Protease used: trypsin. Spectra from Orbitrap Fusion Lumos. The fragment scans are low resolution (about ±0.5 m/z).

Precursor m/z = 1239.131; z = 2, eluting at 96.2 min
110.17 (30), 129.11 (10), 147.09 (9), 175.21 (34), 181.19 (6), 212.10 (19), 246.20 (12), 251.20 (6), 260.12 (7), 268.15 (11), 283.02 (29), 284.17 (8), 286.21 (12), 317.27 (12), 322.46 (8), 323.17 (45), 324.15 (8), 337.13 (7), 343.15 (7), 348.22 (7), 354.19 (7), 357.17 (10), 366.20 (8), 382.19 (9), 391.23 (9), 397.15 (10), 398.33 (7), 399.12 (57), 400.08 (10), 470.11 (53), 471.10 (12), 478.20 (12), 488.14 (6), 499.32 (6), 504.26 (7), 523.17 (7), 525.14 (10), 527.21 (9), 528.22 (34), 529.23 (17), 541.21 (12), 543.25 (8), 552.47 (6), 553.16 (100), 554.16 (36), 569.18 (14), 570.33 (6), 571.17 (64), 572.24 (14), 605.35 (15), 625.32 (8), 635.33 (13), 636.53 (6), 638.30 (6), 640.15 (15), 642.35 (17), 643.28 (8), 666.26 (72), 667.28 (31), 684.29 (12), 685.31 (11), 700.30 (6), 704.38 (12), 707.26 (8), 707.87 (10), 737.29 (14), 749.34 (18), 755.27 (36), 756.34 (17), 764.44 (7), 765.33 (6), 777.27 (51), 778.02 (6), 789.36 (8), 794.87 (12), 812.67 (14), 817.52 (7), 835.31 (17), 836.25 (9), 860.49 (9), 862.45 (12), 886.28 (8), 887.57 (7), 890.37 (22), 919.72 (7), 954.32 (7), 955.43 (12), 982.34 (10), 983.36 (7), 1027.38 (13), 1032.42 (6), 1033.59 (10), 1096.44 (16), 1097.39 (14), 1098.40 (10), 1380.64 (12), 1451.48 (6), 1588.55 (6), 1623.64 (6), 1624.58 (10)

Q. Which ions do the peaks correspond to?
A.
129.11 → y1-H2O
147.09 → y1
246.20 → y2
268.15 → b3
317.27 → y3
382.19 → b4-NH3
399.12 → b4
400.08 → b4 iso1
470.11 → b5
471.10 → b5 iso1
528.22 → y5
543.25 → a6
553.16 → b6-H2O
554.16 → b6-H2O iso1
571.17 → b6
572.24 → b6 iso1
625.32 → y6-NH3
642.35 → y6
643.28 → y6 iso1
666.26 → b7-H2O
667.28 → b7-H2O iso1
684.29 → b7
707.26 → y13^2
737.29 → b8-H2O
755.27 → b8
756.34 → b8 iso1
789.36 → y7
860.49 → y8
1623.64 → y15

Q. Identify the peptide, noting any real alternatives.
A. [Gln->pyro-Glu]-QVGMATLAVPIHSAEEAFNPNAVK
ID confidence: 0.99